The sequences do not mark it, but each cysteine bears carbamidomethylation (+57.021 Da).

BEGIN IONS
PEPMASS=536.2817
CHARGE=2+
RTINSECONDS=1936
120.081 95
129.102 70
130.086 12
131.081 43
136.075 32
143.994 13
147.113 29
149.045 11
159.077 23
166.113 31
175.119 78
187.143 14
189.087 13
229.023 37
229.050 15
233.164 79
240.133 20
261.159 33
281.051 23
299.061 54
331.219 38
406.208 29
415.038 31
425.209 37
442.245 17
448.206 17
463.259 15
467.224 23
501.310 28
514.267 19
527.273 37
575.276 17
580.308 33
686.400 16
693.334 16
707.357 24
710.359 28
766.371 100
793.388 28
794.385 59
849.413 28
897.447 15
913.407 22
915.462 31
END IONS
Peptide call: FLTTYDRR
Match confidence: 0.95
Modifications: none | Mass error: -1.9 ppm | Intensity explained: 41% | Cleavages seen: 5 of 7 | Protein: Phosphatidylinositol 5-phosphate 4-kinase type-2 beta (PIP4K2B, P78356) | Residues: 139-146 | Observed mass: 1070.549 Da
Labelled peaks:
120.081: imm F
233.164: a2
175.119: y1
794.385: y6-NH3
331.219: y2
527.273: precursor-H2O++
261.159: b2
136.075: imm Y
406.208: y6++
710.359: y5
793.388: y6-H2O
693.334: y5-NH3
463.259: b4
897.447: b7
Likely co-fragmented peptide: SAM[Oxidation]GELYER (2+, m/z 536.24): b2 159.077, y3 467.224, y4 580.308, y6 766.371, y7 913.407

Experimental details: organism=Homo sapiens. Experimental condition: material: frontal cortex; clinical group: Alzheimer's disease. Proteolysis was carried out with trypsin. Tandem mass spectra were obtained on Orbitrap Eclipse by means of HCD fragmentation.